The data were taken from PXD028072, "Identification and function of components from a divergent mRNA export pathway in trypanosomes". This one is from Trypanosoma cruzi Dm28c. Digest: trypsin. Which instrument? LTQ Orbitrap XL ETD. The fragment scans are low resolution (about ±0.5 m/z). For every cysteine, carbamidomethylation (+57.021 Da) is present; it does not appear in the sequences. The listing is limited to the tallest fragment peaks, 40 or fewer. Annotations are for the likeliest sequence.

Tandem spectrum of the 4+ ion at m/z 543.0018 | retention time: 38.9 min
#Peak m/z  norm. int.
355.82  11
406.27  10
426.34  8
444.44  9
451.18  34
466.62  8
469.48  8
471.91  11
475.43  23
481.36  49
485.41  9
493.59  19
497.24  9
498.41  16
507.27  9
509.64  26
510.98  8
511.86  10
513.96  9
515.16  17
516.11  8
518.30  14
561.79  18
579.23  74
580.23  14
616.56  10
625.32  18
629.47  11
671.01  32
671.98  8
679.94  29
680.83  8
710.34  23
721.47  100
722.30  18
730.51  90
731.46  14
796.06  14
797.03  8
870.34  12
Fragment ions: b13-H2O²⁺ (721.47); b13²⁺ (730.51); y4 (579.23); y3 (451.18); b12-H2O²⁺ (671.01); b12²⁺ (679.94); y5 (710.34); y4 isotope (580.23); b14²⁺ (796.06); b11²⁺ (629.47); y5²⁺ (355.82); y6²⁺ (406.27); b7²⁺ (426.34)
First choice: VDRPVFHAGDYTTMQEM[Oxidation]R - 90%
Formula: C92H141N27O30S2; Monoisotopic mass: 2167.9779 Da; Mass error: +0.1 ppm; Matched intensity: 55%; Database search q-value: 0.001; Neutral mass: 2167.978 Da; Residues the ladder does not order: V1-H7, A8-Y11, E16-R18